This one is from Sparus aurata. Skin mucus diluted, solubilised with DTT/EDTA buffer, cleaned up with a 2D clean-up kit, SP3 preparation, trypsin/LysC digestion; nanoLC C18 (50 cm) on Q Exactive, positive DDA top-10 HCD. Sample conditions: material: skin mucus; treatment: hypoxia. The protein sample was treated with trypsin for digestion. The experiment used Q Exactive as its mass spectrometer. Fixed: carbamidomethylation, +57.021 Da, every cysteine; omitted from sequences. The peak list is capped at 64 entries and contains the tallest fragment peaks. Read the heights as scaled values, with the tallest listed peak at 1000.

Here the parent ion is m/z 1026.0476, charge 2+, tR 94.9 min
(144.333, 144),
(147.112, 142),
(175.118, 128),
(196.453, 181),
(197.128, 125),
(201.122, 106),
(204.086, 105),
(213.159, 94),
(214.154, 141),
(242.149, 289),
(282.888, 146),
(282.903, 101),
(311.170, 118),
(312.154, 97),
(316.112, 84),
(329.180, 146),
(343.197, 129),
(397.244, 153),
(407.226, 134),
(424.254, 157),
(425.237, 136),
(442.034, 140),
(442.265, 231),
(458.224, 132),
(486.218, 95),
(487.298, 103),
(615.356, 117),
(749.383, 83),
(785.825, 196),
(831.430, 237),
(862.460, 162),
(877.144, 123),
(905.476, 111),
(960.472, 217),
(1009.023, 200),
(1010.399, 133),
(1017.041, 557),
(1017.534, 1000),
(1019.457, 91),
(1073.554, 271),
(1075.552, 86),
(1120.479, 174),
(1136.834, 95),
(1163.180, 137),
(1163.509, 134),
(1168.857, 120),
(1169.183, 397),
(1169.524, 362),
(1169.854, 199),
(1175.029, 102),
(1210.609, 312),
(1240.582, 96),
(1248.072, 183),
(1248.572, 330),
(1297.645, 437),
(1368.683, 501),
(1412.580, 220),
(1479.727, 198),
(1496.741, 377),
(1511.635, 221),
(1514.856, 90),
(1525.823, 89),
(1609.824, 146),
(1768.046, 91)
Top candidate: QLSLLQASHLESEQALQR, very strong, 99%
Modifications: none
Theoretical neutral mass: 2050.0807 Da
Matched intensity: 50%
Cleavages seen: 13 of 17
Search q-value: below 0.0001
Order not shown by the fragments: Q1-L2, S12-E13, A15-Q17
Peak labels:
ion	m/z
y1	175.118
y4	487.298
y5	615.356
y7	831.430
y8	960.472
y9	1073.554
y10	1210.609
y11	1297.645
y12	1368.683
y13	1496.741
y14	1609.824
y16(2+)	905.476
b2	242.149
b3	329.180
b4	442.265
y13-NH3	1479.727
b3-H2O	311.170
b3-NH3	312.154
b4-H2O	424.254
b4-NH3	425.237
a2	214.154
precursor-H2O(2+)	1017.041
precursor-NH3(2+)	1017.534
int LS	201.122